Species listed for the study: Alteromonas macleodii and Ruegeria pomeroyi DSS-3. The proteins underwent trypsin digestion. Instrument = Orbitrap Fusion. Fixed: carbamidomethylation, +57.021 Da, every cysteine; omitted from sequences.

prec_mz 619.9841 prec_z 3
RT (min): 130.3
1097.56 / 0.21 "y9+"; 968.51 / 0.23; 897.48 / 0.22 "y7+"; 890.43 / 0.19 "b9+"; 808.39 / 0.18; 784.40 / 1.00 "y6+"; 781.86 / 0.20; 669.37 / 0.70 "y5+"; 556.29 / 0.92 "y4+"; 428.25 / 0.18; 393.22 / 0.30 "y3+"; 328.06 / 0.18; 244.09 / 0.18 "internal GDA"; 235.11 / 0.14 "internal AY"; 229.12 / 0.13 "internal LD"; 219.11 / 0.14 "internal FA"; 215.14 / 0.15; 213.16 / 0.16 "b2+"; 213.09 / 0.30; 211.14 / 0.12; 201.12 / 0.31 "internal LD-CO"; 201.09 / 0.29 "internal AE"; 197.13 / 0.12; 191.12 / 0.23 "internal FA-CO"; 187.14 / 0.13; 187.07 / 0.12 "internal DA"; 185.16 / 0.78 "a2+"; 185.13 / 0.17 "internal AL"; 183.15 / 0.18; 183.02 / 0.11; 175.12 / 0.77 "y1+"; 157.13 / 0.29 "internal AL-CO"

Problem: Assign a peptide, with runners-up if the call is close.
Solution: LVGDAAYAEALDLYFAR
Assignment confidence: 99%
Alternatives: none

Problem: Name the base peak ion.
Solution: The signal at m/z 784.40 is annotated y6+: the last 6 residues (DLYFAR), charge 1+.